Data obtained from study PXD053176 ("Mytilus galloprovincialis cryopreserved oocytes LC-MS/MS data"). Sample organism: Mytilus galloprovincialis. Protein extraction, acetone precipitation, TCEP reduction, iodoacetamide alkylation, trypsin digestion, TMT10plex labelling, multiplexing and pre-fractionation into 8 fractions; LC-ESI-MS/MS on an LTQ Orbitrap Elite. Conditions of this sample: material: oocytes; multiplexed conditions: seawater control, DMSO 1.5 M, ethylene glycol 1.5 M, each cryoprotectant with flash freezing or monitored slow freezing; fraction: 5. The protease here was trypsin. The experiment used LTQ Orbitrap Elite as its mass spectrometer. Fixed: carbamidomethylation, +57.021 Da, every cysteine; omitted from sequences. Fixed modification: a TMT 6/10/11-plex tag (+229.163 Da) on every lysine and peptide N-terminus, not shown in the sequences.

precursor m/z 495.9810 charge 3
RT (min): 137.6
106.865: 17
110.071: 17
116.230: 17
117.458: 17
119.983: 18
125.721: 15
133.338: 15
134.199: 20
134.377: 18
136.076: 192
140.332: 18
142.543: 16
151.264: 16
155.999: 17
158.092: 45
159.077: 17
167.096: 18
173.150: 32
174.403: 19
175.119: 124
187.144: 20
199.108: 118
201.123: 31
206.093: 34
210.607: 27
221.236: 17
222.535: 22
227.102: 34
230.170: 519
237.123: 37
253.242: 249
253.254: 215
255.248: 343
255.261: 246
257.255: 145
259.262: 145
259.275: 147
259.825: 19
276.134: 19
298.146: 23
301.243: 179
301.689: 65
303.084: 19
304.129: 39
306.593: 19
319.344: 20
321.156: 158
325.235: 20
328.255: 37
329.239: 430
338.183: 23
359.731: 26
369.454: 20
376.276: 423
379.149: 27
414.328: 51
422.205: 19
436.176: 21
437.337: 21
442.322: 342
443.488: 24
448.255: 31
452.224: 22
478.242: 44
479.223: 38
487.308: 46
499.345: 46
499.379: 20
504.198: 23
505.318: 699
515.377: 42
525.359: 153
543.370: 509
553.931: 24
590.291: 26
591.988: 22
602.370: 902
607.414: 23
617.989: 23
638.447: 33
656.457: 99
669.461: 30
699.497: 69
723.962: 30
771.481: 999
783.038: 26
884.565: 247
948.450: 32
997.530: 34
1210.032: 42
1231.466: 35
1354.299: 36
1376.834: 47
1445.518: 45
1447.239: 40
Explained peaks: 199.108: int PE-CO, 227.102: int PE, 230.170: intact tag, 301.243: a1, 301.689: y3²⁺, 329.239: b1, 376.276: y1, 414.328: a2, 442.322: b2, 487.308: y2-H2O, 505.318: y2, 515.377: a3, 525.359: b3-H2O, 543.370: b3, 602.370: y3, 638.447: b4-H2O, 656.457: b4, 771.481: b5, 884.565: b6
First choice: VITIDIPEK
Confidence: 0.99
PTMs: only the fixed ones
Elemental formula: C63[13C]8H122N12[15N]2O19
Precursor error: -0.5 ppm
Matched intensity: 61%
Cleavages seen: 8 of 8
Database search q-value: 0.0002
Organism: Mytilus galloprovincialis
Neutral mass: 1484.921 Da
Stretches of unproven order: none